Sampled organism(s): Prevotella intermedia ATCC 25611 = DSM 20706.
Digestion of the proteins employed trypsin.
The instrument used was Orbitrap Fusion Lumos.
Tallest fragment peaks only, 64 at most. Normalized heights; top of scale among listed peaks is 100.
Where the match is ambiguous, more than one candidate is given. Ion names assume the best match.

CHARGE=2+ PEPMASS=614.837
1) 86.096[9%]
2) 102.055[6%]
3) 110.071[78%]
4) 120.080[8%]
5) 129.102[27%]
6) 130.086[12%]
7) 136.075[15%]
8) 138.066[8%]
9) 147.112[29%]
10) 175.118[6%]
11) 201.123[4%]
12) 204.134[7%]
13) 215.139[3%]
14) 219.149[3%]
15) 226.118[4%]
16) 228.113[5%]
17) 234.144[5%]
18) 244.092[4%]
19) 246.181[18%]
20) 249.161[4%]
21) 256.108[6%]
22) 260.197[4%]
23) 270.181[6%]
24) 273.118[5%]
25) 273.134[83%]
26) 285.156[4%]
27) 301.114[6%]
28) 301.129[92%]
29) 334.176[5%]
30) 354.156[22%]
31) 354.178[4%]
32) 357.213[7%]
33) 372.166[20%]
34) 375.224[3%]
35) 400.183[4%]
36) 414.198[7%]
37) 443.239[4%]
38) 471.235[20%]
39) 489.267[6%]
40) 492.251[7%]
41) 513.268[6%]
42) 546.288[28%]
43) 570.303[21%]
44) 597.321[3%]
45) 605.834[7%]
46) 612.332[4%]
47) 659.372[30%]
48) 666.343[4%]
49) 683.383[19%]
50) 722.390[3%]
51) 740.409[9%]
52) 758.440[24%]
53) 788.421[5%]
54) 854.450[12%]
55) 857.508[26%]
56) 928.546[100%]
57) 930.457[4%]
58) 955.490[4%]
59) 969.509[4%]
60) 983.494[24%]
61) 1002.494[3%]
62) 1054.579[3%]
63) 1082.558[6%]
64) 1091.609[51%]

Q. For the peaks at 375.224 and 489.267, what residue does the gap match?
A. A difference of 114.043 is observed; it matches asparagine (N), residue mass 114.043.

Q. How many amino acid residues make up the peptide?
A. Its length is 11 residues.

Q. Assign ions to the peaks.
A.
| m/z | ion |
|---|---|
| 86.10 | L/I immonium |
| 102.06 | E immonium |
| 110.07 | H immonium |
| 129.10 | y1-H2O |
| 130.09 | y1-NH3 |
| 136.08 | Y immonium |
| 147.11 | y1 |
| 244.09 | internal NE |
| 246.18 | y2 |
| 270.18 | internal AVV |
| 273.13 | a2 |
| 285.16 | internal LGN |
| 301.11 | internal GNE |
| 301.13 | b2 |
| 334.18 | internal YAV |
| 354.16 | b3-H2O |
| 357.21 | y3-H2O |
| 372.17 | b3 |
| 375.22 | y3 |
| 400.18 | internal GNEV |
| 414.20 | internal LGNE |
| 443.24 | a4 |
| 471.24 | b4 |
| 489.27 | y4 |
| 492.25 | b9²⁺ |
| 546.29 | y5 |
| 570.30 | b5 |
| 605.83 | precursor-H2O²⁺ |
| 659.37 | y6 |
| 683.38 | b6 |
| 740.41 | b7 |
| 758.44 | y7 |
| 854.45 | b8 |
| 857.51 | y8 |
| 928.55 | y9 |
| 983.49 | b9 |
| 1082.56 | b10 |
| 1091.61 | y10 |

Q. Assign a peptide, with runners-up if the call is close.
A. {"HYAVVLGNEVK": 0.99}

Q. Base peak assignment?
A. m/z 928.546 = y9; the last 9 residues (AVVLGNEVK), charge 1+.

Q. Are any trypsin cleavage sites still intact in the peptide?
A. Count: 0.

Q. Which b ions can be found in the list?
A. b2, b3, b4, b5, b6, b7, b8, b9 and b10.